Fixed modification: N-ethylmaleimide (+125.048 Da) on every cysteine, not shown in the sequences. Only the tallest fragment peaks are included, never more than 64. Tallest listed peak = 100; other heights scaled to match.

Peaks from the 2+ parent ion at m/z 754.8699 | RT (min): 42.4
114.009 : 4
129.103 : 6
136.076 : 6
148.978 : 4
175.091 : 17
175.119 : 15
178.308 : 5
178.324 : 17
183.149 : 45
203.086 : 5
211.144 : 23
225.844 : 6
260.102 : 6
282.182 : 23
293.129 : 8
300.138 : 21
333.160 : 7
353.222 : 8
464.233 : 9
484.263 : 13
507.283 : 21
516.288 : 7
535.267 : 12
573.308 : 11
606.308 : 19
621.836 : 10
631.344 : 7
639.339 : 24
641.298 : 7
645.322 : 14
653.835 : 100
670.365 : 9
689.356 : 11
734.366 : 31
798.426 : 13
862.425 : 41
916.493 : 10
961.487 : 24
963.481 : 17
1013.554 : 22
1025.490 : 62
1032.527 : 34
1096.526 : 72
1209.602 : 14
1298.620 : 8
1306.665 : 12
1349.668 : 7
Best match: MAPIAYQQAAAM(ox)AR (prob. 99%)
Mods: oxidation on M12
Error: -1.5 ppm
Intensity explained: 78%
Backbone bonds with an ion: 11 of 13
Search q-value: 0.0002
Stretches of unproven order: A11-A13
Fragment matches: y12 2+ at 653.835, y10 at 1096.526, y9 at 1025.490, int. PI-CO at 183.149, y8 at 862.425, y10-CH4SO at 1032.527, y7 at 734.366, y9-CH4SO at 961.487, int. API at 282.182, int. PI at 211.144, b3 at 300.138, y6 at 606.308, a2 at 175.091, y1 at 175.119, y11 at 1209.602, y12-NH3 2+ at 645.322, b5 at 484.263, y8-CH4SO at 798.426, y12 at 1306.665, y5 at 535.267, y13 2+ at 689.356, int. PIAYQ at 573.308, y12-CH4SO 2+ at 621.836, y4 at 464.233, y7-CH4SO at 670.365, int. APIA at 353.222, imm. Y at 136.076, b2 at 203.086

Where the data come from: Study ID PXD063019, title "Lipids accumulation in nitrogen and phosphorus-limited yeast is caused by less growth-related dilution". Species in the dataset: Yarrowia lipolytica and Rhodotorula toruloides. Conditions of this sample: strain: IFO0880; material: cells; method: label-free data-dependent acquisition, Orbitrap Fusion Lumos. Cleavage enzyme: trypsin. Acquired with HCD fragmentation.